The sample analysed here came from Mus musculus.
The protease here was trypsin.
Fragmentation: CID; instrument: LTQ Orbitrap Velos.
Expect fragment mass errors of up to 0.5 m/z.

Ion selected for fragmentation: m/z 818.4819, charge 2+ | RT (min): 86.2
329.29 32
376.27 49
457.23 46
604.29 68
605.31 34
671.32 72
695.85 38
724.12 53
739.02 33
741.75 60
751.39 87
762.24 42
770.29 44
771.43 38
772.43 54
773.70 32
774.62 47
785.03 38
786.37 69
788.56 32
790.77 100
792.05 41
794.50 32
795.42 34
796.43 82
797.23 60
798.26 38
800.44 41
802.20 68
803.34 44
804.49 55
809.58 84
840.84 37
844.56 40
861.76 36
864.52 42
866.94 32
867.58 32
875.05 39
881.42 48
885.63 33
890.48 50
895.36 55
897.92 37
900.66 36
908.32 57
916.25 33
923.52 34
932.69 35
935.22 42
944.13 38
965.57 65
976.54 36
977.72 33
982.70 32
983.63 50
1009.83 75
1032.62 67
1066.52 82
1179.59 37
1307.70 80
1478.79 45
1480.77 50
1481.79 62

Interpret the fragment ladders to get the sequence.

Precursor m/z = 818.4819, charge = 2+, neutral mass = 1634.949 Da.

y series, C-terminal residue first, counted from water plus a proton (19.018):
y1 376.27: +357.25 = K(+229.16)
y2 604.29: +228.02 = C(+125.05)
y3 751.39: +147.10 = F
y4 864.52: +113.13 = L/I
y5 965.57: +101.05 = T
y6 1066.52: +100.95 = T
y7 1179.59: +113.07 = L/I
y8 1307.70: +128.11 = Q
Gap between the last y ion and the whole peptide (MH+): 328.26 = V with the terminal +229.16

b ladder from the N-terminus, baseline proton = 1.007:
b1 329.29: +328.28 = V with the terminal +229.16
b2 457.23: +127.94 = Q
b4 671.32: +214.09 = a gap that could be D + V, or L/I + T
b5 772.43: +101.11 = T
b6 885.63: +113.20 = L/I
b7 1032.62: +146.99 = F
How far from the last b ion to MH+ minus water? 585.33 = a gap that could be C(+125.05) + K(+229.16)

matched_peptide = (+229.16)-VQLTTIFC(+125.05)K(+229.16); calculated_mass = 1634.947 Da. These steps cannot tell L from I.

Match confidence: 0.99
Identified fragments:
- b1, 329.29
- y1, 376.27
- b2, 457.23
- y2, 604.29
- y2 M+1, 605.31
- b4, 671.32
- y3, 751.39
- b5, 772.43
- p-H2O^2+, 809.58
- y4, 864.52
- b6, 885.63
- y5, 965.57
- b7, 1032.62
- y6, 1066.52
- y7, 1179.59
- y8, 1307.70